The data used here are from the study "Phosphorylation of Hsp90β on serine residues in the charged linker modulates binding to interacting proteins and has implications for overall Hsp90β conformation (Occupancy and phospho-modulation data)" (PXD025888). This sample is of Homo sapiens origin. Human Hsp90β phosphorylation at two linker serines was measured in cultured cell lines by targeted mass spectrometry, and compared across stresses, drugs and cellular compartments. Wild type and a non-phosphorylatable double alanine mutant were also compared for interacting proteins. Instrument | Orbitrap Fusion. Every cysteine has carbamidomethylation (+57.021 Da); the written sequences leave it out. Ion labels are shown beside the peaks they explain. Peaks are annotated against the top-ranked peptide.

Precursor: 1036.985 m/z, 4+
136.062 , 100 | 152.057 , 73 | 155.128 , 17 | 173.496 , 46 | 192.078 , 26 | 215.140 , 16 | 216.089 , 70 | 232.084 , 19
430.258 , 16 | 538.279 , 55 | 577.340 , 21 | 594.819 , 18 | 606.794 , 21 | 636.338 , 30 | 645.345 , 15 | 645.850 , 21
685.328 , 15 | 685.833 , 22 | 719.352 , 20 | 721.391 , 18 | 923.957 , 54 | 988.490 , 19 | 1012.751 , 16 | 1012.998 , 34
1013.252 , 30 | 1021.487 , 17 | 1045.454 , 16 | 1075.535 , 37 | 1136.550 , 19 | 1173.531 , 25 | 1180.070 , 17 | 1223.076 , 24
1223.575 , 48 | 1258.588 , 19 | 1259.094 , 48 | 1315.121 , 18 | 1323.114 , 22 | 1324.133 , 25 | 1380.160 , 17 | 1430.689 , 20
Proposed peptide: no confident match
Observed mass: 4143.911 Da